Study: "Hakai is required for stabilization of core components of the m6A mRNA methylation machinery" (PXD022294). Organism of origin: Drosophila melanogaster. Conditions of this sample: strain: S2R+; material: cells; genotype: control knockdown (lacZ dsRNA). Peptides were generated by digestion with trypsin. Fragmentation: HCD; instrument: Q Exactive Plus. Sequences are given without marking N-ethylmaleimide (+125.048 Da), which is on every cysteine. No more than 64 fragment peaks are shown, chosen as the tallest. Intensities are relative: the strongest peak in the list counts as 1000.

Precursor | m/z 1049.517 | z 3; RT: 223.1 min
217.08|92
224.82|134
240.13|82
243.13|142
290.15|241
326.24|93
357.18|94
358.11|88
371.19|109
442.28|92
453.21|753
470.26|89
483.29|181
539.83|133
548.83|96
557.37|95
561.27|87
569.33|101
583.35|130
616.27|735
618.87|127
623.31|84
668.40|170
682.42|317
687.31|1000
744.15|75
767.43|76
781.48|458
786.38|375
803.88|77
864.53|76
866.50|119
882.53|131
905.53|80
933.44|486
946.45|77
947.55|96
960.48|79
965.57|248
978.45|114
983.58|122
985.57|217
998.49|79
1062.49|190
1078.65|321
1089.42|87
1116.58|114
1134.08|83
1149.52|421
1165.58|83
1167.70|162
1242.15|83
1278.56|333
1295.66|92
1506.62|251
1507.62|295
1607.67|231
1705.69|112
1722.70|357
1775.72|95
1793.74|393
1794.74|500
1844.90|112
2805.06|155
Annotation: 217.08 = DT internal, 243.13 = LE internal, 290.15 = y2, 326.24 = b3, 357.18 = EQV internal, 358.11 = CE internal, 371.19 = LEQ internal, 453.21 = y3, 470.26 = VLEQ internal, 583.35 = b5, 616.27 = y4, 682.42 = b6, 687.31 = y5, 781.48 = b7, 786.38 = y6, 864.53 = b8-H2O, 882.53 = b8, 933.44 = y7, 965.57 = b9-H2O, 983.58 = b9, 1062.49 = y8, 1078.65 = b10-H2O, 1149.52 = y9, 1167.70 = b11, 1278.56 = y10, 1506.62 = y11, 1507.62 = y11 M+1, 1607.67 = y12, 1722.70 = y13, 1775.72 = y14-H2O, 1793.74 = y14, 1794.74 = y14 M+1
Candidate sequences:
* LVLEQVVTTIASVADTCESEFVAYYDR (confidence 99%)
Chemical formula: C140H216N32O48S
Monoisotopic mass: 3145.5165 Da
Cleavages seen: 20 of 26
Species: Drosophila melanogaster
Stretches of unproven order: L1-L3, E4-Q5, I10-A11, S12-V13, D26-R27